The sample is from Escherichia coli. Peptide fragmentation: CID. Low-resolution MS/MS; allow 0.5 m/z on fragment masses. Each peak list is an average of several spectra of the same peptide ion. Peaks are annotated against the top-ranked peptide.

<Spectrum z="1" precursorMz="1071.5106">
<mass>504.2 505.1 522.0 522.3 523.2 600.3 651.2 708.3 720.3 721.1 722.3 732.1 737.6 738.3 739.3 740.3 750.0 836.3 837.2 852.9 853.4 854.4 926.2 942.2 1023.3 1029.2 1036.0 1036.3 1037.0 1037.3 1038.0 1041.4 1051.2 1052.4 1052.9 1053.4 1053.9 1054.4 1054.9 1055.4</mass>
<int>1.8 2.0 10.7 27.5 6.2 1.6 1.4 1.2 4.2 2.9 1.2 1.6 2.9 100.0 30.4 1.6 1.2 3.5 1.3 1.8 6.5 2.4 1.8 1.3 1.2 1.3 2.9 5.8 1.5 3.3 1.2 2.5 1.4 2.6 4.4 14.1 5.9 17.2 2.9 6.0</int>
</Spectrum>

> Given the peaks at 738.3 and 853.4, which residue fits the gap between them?
The match is aspartate (D): gap 115.1, residue mass 115.0.

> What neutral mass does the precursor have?
1070.503 Da, where the mass equals 1 times (m/z − 1.00728).

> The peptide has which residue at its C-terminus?
R = arginine.

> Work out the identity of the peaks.
522.3 y4 | 738.3 y6 | 853.4 y7 | 1053.4 p-H2O | 1054.4 p-NH3 | 523.2 y4 iso1 | 739.3 y6 iso1 | 854.4 y7 iso1

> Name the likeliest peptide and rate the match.
FADSESLFR, firm, 99%

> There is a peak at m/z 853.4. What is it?
The peak at m/z 853.4 belongs to y7, i.e. the last 7 residues (DSESLFR), charge 1+.

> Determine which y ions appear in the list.
y4, y6 and y7.